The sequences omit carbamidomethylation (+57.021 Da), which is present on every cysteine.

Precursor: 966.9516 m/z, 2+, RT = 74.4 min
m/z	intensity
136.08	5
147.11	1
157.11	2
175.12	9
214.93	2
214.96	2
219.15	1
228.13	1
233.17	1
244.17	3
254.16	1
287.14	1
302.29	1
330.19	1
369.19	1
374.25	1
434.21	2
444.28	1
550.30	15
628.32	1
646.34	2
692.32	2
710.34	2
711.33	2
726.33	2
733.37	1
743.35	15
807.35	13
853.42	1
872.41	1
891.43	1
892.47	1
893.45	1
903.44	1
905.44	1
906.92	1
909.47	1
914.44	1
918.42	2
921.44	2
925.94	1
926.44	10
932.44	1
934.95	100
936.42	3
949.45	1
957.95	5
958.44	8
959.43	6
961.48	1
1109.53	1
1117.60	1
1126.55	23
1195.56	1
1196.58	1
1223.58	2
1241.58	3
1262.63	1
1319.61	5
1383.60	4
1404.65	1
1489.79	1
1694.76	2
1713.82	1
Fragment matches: y1+ 175.12; y4+ 550.30; y9+ 1126.55; y10+ 1241.58; y12++ 743.35; b6+ 692.32; b7+ 807.35; b12+ 1383.60; y1-H2O+ 157.11; y2-NH3+ 287.14; y3-NH3+ 434.21; y9-NH3+ 1109.53; y10-H2O+ 1223.58; b6-CH4SO+ 628.32; b12-CH4SO+ 1319.61; p-CH4SO++ 934.95; p-H2O++ 957.95; p-NH3++ 958.44
Match: RGM[Oxidation]SIMN[Deamidated]SFINDVFER
Confidence in the match: 45%
Runners-up: RGMSIM[Oxidation]N[Deamidated]SFINDVFER - 25%
Localization is not certain.

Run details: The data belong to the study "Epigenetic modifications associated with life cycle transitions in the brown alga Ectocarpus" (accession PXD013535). Sampled organism(s): Ectocarpus siliculosus. Experimental condition: strain: Ec32; material: histones from isolated nuclei; extract: acid-extracted histones, SDS-PAGE gel band, protease digest. For digestion, trypsin was used. Spectra from Q Exactive HF-X, fragmentation method HCD.